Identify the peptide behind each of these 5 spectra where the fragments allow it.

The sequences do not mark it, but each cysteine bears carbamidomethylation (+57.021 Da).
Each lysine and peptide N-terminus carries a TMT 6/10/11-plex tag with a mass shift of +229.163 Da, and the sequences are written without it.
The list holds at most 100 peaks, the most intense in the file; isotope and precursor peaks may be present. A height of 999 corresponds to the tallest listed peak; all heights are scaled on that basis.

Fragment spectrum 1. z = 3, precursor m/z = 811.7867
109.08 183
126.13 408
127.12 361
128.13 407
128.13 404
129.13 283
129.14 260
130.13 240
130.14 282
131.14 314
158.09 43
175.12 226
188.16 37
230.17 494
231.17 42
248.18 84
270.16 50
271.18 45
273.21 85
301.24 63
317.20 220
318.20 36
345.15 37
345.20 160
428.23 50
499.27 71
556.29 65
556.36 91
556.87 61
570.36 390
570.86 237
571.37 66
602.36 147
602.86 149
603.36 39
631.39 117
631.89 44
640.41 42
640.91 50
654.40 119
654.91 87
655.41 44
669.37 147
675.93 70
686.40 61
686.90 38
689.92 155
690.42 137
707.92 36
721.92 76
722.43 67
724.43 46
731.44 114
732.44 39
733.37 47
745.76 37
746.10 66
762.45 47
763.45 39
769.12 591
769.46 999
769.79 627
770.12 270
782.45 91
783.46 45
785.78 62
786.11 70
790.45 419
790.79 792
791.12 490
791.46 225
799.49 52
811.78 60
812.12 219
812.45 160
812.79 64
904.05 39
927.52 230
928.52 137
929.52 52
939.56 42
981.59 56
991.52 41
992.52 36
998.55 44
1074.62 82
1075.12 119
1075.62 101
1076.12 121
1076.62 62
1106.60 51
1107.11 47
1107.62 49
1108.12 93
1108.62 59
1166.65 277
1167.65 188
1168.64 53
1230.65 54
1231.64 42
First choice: no peptide assigned

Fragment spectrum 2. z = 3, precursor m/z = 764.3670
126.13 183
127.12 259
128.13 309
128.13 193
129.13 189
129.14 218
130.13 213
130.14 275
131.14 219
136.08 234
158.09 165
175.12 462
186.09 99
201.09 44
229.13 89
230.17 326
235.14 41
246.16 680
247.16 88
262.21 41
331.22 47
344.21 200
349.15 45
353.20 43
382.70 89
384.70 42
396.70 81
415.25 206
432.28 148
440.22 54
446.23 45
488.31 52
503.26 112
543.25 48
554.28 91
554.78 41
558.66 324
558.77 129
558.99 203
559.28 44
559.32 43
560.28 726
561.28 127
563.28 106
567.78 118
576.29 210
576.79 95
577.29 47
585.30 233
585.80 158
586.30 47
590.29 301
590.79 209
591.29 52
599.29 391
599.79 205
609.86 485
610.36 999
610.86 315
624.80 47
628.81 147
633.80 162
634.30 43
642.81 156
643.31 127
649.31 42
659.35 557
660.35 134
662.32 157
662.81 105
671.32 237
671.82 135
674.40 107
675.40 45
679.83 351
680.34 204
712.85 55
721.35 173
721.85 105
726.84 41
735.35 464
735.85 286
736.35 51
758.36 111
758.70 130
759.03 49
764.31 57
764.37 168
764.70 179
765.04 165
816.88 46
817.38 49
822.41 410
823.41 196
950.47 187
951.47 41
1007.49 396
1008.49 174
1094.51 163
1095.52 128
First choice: not identified

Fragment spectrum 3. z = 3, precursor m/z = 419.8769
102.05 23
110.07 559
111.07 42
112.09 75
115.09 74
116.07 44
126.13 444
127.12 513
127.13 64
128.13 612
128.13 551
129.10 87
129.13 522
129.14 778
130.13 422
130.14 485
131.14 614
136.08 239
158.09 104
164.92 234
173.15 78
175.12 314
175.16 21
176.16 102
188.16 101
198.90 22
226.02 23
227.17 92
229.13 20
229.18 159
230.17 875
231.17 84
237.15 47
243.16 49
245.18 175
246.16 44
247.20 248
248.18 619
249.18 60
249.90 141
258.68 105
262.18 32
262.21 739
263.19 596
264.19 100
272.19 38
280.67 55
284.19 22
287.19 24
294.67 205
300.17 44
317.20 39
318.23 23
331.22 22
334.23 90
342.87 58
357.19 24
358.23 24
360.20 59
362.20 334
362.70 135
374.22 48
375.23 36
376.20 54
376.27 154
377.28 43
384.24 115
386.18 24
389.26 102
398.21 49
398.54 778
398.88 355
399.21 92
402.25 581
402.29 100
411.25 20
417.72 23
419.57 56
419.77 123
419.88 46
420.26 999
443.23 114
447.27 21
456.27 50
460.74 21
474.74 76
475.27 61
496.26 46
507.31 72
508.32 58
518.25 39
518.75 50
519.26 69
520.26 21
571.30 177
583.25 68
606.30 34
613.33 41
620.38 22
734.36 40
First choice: SRDYM[Oxidation]NAR
ID confidence: strong
Formula: C48[13C]4H85N16[15N]O17S
Fragment assignments: 175.12 is y1; 246.16 is y2; 360.20 is y3; 317.20 is b1; 237.15 is b2++; 294.67 is b3++; 376.20 is b4++; 158.09 is y1-NH3; 229.13 is y2-NH3; 443.23 is y4-CH4SO; 606.30 is y5-CH4SO; 456.27 is b2-NH3; 571.30 is b3-NH3; 734.36 is b4-NH3; 398.54 is prec-CH4SO+++; 419.88 is prec+++; 112.09 is Imm-R-NH3; 136.08 is Imm-Y; 230.17 is whole tag; 126.13 is tag reporter; 127.12 is tag reporter; 127.13 is tag reporter; 128.13 is tag reporter; 128.13 is tag reporter; 129.13 is tag reporter; 129.14 is tag reporter; 130.13 is tag reporter; 130.14 is tag reporter; 131.14 is tag reporter; 231.17 is whole tag isotope; 398.88 is prec-CH4SO+++ isotope; 399.21 is prec-CH4SO+++ 2nd isotope

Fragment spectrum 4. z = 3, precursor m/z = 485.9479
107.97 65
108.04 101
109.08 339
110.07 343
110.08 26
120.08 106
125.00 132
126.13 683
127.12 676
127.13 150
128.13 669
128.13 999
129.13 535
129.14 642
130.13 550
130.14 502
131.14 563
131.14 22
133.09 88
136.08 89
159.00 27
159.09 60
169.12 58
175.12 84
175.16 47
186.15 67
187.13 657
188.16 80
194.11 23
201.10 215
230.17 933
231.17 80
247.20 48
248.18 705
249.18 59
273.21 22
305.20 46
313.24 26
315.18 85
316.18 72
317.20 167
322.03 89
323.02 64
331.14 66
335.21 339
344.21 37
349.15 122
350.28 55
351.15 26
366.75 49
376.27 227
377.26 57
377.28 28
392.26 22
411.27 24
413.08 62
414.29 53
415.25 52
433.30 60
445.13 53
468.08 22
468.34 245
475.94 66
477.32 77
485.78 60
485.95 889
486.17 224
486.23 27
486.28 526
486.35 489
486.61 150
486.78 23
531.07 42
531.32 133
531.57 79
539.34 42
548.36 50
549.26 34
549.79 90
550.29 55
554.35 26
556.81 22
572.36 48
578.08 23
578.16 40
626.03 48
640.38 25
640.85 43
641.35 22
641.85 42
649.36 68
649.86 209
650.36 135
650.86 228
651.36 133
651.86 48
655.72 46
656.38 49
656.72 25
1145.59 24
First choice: no confident match

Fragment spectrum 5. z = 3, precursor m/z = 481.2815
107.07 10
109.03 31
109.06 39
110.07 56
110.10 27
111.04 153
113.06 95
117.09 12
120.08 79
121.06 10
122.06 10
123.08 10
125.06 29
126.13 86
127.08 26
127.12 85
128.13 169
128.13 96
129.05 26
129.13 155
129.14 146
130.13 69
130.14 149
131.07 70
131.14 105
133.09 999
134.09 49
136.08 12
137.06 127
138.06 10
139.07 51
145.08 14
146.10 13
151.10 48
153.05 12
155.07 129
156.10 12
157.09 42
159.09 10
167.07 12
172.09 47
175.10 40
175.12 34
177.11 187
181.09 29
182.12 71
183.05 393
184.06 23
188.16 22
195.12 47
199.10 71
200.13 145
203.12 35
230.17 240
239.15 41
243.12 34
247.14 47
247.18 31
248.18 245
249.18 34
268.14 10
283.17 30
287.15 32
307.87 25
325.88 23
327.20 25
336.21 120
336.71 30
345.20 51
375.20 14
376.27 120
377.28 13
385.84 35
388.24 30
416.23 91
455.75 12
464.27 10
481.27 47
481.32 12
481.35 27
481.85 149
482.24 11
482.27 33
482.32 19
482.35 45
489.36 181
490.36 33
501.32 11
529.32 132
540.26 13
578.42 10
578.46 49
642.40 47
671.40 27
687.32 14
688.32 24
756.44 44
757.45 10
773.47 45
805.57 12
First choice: no peptide assigned

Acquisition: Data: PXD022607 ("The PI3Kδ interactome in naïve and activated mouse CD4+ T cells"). The sample material stems from Mus musculus. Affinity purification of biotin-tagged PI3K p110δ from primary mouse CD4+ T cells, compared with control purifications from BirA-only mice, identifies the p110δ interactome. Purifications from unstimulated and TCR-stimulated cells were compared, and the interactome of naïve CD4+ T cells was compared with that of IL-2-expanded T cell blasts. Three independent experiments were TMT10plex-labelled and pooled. The sample: material: CD4+ T cell blasts; extract: streptavidin affinity purification; mixed: p110δ-AviTag vs control pull-down, unstimulated vs TCR-stimulated. The digesting enzyme was trypsin. Mass spectrometer Q Exactive Plus, fragmentation HCD.